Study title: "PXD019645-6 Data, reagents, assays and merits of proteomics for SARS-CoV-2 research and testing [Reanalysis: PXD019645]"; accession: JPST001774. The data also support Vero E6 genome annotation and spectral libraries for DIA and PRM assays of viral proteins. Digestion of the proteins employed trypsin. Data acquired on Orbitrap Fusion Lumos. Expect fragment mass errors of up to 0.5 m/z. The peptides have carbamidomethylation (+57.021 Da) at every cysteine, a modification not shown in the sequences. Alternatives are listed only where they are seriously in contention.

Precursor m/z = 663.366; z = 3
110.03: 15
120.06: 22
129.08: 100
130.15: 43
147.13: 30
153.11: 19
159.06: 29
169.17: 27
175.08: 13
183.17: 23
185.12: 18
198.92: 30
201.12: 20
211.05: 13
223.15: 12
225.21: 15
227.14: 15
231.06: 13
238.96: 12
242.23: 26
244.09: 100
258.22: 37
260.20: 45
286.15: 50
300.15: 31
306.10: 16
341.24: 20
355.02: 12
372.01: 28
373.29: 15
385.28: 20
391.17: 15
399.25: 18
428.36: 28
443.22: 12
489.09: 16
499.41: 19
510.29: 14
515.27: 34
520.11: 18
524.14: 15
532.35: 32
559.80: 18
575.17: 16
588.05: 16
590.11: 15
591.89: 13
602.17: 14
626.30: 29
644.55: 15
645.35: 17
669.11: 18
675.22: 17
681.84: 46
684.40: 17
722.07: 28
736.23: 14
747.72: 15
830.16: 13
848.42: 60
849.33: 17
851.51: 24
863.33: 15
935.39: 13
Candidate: KLVWVPSDKSGFEPASLK
Estimated confidence: confident
Molecular formula: C93H146N22O26
Calculated mass: 1987.0779 Da
Cleavages seen: 8 of 17
Identified fragments:
110.03: 15 <n/a>
120.06: 22 <F immonium>
129.08: 100 <y1-H2O>
130.15: 43 <n/a>
147.13: 30 <y1>
153.11: 19 <n/a>
159.06: 29 <W immonium>
169.17: 27 <n/a>
175.08: 13 <n/a>
183.17: 23 <n/a>
185.12: 18 <n/a>
198.92: 30 <n/a>
201.12: 20 <n/a>
211.05: 13 <n/a>
223.15: 12 <n/a>
225.21: 15 <n/a>
227.14: 15 <n/a>
231.06: 13 <n/a>
238.96: 12 <n/a>
242.23: 26 <b2 or y2-H2O>
244.09: 100 <n/a>
258.22: 37 <y5^2>
260.20: 45 <y2>
286.15: 50 <n/a>
300.15: 31 <n/a>
306.10: 16 <n/a>
341.24: 20 <b3>
355.02: 12 <n/a>
372.01: 28 <n/a>
373.29: 15 <n/a>
385.28: 20 <n/a>
391.17: 15 <n/a>
399.25: 18 <n/a>
428.36: 28 <n/a>
443.22: 12 <n/a>
489.09: 16 <n/a>
499.41: 19 <n/a>
510.29: 14 <b4-NH3>
515.27: 34 <y5>
520.11: 18 <n/a>
524.14: 15 <n/a>
532.35: 32 <y10^2>
559.80: 18 <n/a>
575.17: 16 <n/a>
588.05: 16 <n/a>
590.11: 15 <n/a>
591.89: 13 <n/a>
602.17: 14 <n/a>
626.30: 29 <b5 or y6-H2O>
644.55: 15 <n/a>
645.35: 17 <n/a>
669.11: 18 <n/a>
675.22: 17 <n/a>
681.84: 46 <y13^2>
684.40: 17 <n/a>
722.07: 28 <n/a>
736.23: 14 <n/a>
747.72: 15 <n/a>
830.16: 13 <n/a>
848.42: 60 <y8>
849.33: 17 <y8+i>
851.51: 24 <n/a>
863.33: 15 <n/a>
935.39: 13 <y9>